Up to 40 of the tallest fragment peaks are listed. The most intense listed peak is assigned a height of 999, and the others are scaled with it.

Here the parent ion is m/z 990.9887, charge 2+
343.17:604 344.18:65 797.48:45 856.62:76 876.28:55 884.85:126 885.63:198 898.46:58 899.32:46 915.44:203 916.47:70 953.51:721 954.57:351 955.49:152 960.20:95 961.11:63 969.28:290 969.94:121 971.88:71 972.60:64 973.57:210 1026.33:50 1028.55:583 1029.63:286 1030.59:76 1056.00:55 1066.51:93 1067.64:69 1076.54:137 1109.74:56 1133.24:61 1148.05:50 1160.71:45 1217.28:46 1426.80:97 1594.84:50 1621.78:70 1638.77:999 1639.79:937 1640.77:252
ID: VIPELYTDIPQMTDPAR, carrying a sodium ion in place of a proton (+21.982 Da) at an undetermined site (confidence 0.40)
Observed mass: 1979.963 Da
What each peak is:
1638.77 → b14+
1639.79 → b14+ 13C
953.51 → b8+
343.17 → y3+
1028.55 → y9+
954.57 → b8+ 13C
1029.63 → y9+ 13C
915.44 → y8+
884.85 → y15++
1066.51 → b9+
916.47 → y8+ 13C
1621.78 → b14-NH3+
1067.64 → b9+ 13C
898.46 → y8-NH3+

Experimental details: Sample origin: Trypanosoma brucei brucei TREU927. Sample conditions: strain: TREU927; material: affinity-purified mitoribosomal small subunit assembly intermediate. Digestion was done with trypsin. Instrument | LTQ Orbitrap Elite. Expect fragment mass errors of up to 0.5 m/z.